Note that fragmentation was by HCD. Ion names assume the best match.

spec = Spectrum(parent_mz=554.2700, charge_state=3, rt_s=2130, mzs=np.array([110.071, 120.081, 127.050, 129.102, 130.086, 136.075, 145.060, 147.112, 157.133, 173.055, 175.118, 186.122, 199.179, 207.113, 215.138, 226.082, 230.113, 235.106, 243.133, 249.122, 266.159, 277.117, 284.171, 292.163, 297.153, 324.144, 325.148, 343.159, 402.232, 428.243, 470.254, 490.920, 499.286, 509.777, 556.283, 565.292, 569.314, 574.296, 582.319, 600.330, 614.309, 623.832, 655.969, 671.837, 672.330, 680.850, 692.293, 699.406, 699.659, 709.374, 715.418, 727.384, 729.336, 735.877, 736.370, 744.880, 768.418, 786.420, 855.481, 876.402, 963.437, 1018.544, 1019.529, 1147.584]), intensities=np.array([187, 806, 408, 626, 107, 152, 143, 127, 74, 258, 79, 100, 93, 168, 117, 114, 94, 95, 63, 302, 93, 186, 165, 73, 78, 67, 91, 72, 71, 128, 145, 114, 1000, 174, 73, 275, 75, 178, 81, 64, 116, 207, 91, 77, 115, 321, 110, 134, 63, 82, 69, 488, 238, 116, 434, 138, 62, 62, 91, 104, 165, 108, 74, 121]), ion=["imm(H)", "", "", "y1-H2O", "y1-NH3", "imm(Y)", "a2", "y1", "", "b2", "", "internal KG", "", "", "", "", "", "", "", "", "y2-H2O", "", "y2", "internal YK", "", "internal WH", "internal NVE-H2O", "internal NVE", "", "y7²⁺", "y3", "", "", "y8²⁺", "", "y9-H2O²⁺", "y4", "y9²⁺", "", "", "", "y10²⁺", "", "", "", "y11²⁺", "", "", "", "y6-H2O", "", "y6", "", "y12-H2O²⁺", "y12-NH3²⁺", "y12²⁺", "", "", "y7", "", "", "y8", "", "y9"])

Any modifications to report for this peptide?
No modification to report.

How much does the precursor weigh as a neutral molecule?
1659.788 Da, calculated as (m/z − 1.00728) × 3.

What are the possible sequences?
GDQNVEYKGTVWHK
Posterior probability: 0.99
Runners-up: none in contention

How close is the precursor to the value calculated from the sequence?
The computed m/z is 554.2741; the error is therefore -7.4 ppm.

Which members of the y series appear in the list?
y1, y2, y3, y4, y6, y7, y8, y9, y10, y11 and y12.